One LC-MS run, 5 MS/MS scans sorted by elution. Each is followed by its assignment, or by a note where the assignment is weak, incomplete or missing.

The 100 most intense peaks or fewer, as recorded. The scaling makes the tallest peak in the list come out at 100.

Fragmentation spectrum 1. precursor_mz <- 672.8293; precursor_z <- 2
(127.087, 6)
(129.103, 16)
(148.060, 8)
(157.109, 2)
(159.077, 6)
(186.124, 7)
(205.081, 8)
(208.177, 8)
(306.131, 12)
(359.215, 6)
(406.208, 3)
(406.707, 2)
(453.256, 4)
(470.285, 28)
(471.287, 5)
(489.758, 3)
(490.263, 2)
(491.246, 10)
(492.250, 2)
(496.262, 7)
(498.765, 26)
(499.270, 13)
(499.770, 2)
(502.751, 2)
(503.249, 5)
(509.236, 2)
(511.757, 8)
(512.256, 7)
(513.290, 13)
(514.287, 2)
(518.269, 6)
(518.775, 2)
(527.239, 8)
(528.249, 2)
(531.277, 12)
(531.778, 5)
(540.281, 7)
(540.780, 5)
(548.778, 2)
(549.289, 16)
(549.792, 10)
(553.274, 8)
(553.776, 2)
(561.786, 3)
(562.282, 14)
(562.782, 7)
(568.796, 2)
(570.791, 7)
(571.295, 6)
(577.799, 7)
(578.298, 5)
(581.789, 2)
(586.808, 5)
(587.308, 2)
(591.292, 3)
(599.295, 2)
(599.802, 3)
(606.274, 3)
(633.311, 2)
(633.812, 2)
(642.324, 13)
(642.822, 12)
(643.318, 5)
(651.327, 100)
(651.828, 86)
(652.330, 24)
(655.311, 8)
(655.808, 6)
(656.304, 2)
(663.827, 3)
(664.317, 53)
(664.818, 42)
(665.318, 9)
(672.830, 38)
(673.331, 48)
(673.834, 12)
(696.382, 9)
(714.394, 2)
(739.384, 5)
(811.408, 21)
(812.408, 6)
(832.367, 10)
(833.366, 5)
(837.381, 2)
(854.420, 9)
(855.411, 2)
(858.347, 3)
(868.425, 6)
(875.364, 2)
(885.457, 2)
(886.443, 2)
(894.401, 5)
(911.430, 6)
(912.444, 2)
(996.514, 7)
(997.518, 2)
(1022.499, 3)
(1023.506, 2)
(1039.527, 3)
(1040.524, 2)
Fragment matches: 148.060 = y1+ +E, 205.081 = y2+ +G, 306.131 = y3+ +T, 491.246 = y5+ +GK, 606.274 = y6+ +D, 832.367 = y8+ +PE, 513.290 = b5+, 739.384 = b7+ +PE, 854.420 = b8+ +D, 911.430 = b9+ +G, 1039.527 = b10+ +K, 570.791 = b11++ +T, 599.295 = b12++ +G, 496.262 = b5-NH3+, 837.381 = b8-NH3+, 894.401 = b9-NH3+, 1022.499 = b10-NH3+, 511.757 = b10-NH3++, 561.786 = b11-H2O++, 562.282 = b11-NH3++, 663.827 = precursor-H2O++, 664.317 = precursor-NH3++, 672.830 = precursor++, 492.250 = y5+ isotope, 512.256 = b10-NH3++ isotope, 562.782 = b11-NH3++ isotope, 571.295 = b11++ isotope, 664.818 = precursor-NH3++ isotope, 665.318 = precursor-NH3++ 2nd isotope, 673.331 = precursor++ isotope, 673.834 = precursor++ 2nd isotope, 833.366 = y8+ isotope, 1023.506 = b10-NH3+ isotope, 1040.524 = b10+ isotope
Proposed peptides: {"RGAGK(+43.01)PEDGKTGE": "85%"}
Monoisotopic mass: 1343.6430 Da; Explained intensity: 39%; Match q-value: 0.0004

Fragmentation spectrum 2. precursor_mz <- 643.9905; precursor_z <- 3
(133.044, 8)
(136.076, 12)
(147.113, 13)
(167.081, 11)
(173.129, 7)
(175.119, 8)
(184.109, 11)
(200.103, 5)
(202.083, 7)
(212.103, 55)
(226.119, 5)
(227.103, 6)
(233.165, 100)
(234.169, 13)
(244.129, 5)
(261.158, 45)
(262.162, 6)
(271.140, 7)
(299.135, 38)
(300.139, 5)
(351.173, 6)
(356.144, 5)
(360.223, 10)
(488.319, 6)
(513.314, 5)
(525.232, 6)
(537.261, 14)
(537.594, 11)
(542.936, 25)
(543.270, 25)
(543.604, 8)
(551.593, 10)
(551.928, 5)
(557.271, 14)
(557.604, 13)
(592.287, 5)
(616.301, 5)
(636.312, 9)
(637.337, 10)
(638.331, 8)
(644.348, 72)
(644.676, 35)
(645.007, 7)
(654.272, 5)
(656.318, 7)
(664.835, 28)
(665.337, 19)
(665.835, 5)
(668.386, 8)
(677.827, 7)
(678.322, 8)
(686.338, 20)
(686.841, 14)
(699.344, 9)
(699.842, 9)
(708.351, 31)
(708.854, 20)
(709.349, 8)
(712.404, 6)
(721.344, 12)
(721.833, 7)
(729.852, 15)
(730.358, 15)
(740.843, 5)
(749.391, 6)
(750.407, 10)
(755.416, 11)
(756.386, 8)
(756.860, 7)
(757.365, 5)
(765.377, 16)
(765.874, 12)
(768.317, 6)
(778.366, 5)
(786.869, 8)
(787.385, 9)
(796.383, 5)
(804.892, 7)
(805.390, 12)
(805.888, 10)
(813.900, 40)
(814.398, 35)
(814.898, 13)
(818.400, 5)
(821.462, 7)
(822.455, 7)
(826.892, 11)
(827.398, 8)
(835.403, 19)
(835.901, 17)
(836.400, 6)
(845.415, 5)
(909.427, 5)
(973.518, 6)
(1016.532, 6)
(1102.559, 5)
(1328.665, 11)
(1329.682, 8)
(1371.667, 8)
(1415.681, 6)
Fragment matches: 147.113 = y1+ +K, 261.158 = y2+ +N, 360.223 = y3+ +V, 488.319 = y4+ +K, 712.404 = y6+ +SH, 973.518 = y8+ +NF, 1102.559 = y9+ +E, 616.301 = y10++ +E, 1328.665 = y11+ +P, 664.835 = y11++, 1415.681 = y12+ +S, 708.351 = y12++, 765.377 = y13++ +N, 813.900 = y14++ +P, 542.936 = y14+++, 699.344 = b6+, 721.833 = b12++, 835.403 = b14++ +KV, 244.129 = y2-NH3+, 656.318 = y11-NH3++, 699.842 = y12-NH3++, 756.860 = y13-NH3++, 804.892 = y14-H2O++, 805.390 = y14-NH3++, 826.892 = b14-NH3++, 299.135 = int(PNS), 356.144 = int(PEE), 525.232 = int(PNSPE), 654.272 = int(PNSPEE), 262.162 = y2+ isotope, 300.139 = int(PNS) isotope, 543.270 = y14+++ isotope, 543.604 = y14+++ 2nd isotope, 665.337 = y11++ isotope, 665.835 = y11++ 2nd isotope, 708.854 = y12++ isotope, 757.365 = y13-NH3++ isotope, 765.874 = y13++ isotope, 805.888 = y14-NH3++ isotope, 814.398 = y14++ isotope, 814.898 = y14++ 2nd isotope, 827.398 = b14-NH3++ isotope, 835.901 = b14++ isotope, 836.400 = b14++ 2nd isotope
Proposed peptides: {"(+43.01)-IFPNSPEENFSHKVNK": "85%"}
Monoisotopic mass: 1928.9381 Da; Explained intensity: 45%; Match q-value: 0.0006

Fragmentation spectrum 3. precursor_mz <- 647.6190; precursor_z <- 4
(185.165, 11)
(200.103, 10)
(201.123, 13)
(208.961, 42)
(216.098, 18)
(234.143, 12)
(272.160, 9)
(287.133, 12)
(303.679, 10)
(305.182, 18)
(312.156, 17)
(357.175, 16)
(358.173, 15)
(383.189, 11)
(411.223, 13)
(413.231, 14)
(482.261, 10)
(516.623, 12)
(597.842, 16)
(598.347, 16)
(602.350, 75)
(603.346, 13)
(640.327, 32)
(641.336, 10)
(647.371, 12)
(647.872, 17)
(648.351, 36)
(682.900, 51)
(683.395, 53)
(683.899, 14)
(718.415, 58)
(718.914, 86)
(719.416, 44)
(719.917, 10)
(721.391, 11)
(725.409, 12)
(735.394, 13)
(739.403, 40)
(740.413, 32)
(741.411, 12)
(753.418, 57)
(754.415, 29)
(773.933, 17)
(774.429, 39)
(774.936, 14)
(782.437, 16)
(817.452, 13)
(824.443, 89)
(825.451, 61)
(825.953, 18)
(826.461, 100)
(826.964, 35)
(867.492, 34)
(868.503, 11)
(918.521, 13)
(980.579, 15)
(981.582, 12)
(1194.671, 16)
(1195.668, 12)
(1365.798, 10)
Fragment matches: 234.143 = y2+ +SK, 305.182 = y3+ +A, 602.350 = y6+ +PTV, 867.492 = y8+ +KH, 980.579 = y9+ +L, 1194.671 = y11+ +DV, 597.842 = y11++, 682.900 = y13++ +AV, 383.189 = b4+, 482.261 = b5+ +V, 640.327 = b7+ +TG, 739.403 = b8+ +V, 721.391 = b8-H2O+, 272.160 = int(TVA), 312.156 = int(PVD), 411.223 = int(PVDV), 598.347 = y11++ isotope, 641.336 = b7+ isotope, 740.413 = b8+ isotope, 741.411 = b8+ 2nd isotope, 868.503 = y8+ isotope, 981.582 = y9+ isotope, 1195.668 = y11+ isotope
Proposed peptides: {"APVDVTGVALAQ(+0.98)VAVDVLKHPTVASK with an M+1 precursor": "50%", "APVDVTGVALAQVAVDVLKHPTVASK with an M+2 precursor": "35%"}
Either deamidation, or the instrument picked a heavier isotope.
Source protein: Phosphoribosylformylglycinamidine synthase (purL, A0ABD6PZG9)

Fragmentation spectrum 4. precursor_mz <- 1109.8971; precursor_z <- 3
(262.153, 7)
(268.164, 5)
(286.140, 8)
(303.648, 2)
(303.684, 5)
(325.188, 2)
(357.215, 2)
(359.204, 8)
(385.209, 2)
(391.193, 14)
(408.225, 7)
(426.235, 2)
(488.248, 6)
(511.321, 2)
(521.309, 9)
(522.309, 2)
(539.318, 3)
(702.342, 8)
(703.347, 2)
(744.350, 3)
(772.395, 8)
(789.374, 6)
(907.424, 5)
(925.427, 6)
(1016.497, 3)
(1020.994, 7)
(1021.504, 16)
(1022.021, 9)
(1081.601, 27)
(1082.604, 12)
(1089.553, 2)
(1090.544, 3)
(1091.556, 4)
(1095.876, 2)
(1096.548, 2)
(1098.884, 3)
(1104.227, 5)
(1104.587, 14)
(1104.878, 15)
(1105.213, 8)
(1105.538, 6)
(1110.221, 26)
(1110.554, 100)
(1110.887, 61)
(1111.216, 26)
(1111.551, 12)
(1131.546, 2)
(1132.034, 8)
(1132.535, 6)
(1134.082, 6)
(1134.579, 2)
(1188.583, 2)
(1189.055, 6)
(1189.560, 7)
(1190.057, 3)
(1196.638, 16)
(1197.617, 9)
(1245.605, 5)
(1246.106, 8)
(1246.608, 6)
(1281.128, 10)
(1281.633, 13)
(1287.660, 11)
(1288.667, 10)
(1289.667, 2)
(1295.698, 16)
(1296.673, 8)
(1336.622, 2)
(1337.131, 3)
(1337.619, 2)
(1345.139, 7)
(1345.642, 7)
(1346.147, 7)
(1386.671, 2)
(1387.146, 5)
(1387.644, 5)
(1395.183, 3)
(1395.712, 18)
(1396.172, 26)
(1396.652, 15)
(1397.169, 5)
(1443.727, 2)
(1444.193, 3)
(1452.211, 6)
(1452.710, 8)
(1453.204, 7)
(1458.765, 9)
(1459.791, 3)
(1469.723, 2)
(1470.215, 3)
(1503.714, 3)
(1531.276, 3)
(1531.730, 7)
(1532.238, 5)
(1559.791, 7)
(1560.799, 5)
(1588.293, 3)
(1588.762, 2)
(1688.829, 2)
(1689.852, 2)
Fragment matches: 262.153 = y2+ +SR, 391.193 = y3+ +E, 702.342 = y6+ +PVD, 789.374 = y7+ +S, 1016.497 = y9+ +NL, 1287.660 = y12+ +GTL, 1131.546 = y21++, 1188.583 = y22++ +N, 1395.183 = y26++, 268.164 = b3+ +GPL, 325.188 = b4+ +G, 426.235 = b5+ +T, 539.318 = b6+ +I, 1386.671 = y26-NH3++, 408.225 = b5-H2O+, 521.309 = b6-H2O+, 511.321 = a6+, 1104.227 = precursor-NH3+++, 522.309 = b6-H2O+ isotope, 703.347 = y6+ isotope, 1288.667 = y12+ isotope, 1289.667 = y12+ 2nd isotope
Proposed peptides: {"GPLGTITQAINPLVNVANNDGTLNLSPVDESR with a potassium ion in place of a proton (+37.956 Da); the site is not settled": "40%"}

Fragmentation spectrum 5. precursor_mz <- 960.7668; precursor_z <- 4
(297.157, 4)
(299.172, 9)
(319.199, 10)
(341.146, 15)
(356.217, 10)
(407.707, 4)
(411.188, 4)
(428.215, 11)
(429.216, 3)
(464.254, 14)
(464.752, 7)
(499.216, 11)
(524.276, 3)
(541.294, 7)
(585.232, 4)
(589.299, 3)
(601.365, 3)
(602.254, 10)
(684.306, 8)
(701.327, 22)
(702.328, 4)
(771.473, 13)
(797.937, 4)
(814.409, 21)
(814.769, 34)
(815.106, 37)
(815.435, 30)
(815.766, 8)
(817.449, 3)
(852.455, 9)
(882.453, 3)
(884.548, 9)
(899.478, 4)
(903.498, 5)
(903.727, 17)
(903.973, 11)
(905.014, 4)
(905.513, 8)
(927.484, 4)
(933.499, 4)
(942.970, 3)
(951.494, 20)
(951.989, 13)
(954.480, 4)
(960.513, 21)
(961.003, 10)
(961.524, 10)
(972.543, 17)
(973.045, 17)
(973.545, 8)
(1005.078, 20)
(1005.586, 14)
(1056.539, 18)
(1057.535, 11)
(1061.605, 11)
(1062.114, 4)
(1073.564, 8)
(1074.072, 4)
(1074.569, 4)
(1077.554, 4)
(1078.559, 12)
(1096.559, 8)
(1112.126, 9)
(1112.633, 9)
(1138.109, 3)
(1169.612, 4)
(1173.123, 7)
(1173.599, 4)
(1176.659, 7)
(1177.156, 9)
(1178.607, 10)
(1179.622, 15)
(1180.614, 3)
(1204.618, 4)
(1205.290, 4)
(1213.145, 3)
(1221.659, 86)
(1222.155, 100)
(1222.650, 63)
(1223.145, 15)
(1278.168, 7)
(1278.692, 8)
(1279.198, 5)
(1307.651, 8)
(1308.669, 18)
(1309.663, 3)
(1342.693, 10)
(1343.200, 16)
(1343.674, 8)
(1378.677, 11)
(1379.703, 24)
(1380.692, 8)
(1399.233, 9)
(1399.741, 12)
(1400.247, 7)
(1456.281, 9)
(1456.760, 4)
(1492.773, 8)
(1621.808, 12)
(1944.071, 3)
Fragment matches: 601.365 = y5+, 771.473 = y7+ +GL, 884.548 = y8+ +L, 1944.071 = y17+, 972.543 = y17++, 1073.564 = y19++ +SD, 1173.123 = y21++ +AQ, 1221.659 = y22++ +P, 814.769 = y22+++, 1278.168 = y23++ +I, 852.455 = y23+++, 1342.693 = y24++ +E, 1399.233 = y25++ +I, 1213.145 = y22-NH3++, 1379.703 = b12-H2O+, 297.157 = int(PAQ), 341.146 = int(PQD), 356.217 = int(IIE), 499.216 = int(PAQSD), 602.254 = int(PQDFN), 701.327 = int(PQDFNV), 702.328 = int(PQDFNV) isotope, 815.106 = y22+++ isotope, 815.435 = y22+++ 2nd isotope, 815.766 = y22+++ 3rd isotope, 973.045 = y17++ isotope, 973.545 = y17++ 2nd isotope, 1074.072 = y19++ isotope, 1074.569 = y19++ 2nd isotope, 1222.155 = y22++ isotope, 1222.650 = y22++ 2nd isotope, 1223.145 = y22++ 3rd isotope, 1343.200 = y24++ isotope, 1399.741 = y25++ isotope, 1400.247 = y25++ 2nd isotope
Proposed peptides: {"DLPQDFNVIIEIPAQSDPVKYEADKELGLLVVDR with an M+1 precursor": "80%", "DLPQDFN(+0.98)VIIEIPAQSDPVKYEADKELGLLVVDR": "5%"}
Either deamidation, or the instrument picked a heavier isotope.

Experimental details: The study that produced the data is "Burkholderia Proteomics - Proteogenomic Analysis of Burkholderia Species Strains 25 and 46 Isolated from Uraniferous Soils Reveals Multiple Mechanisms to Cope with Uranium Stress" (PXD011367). Origin (species): Burkholderia sp. H5.7(2011). Recorded for this sample: strain: SRS-46; genome: SAMN08567954; material: cells; treatment: uranyl nitrate; dose: 1000 µM uranium; time: 1 day; medium: 4 M medium with 0.04% yeast extract. Digestion enzyme: trypsin. Spectrometer: Q Exactive.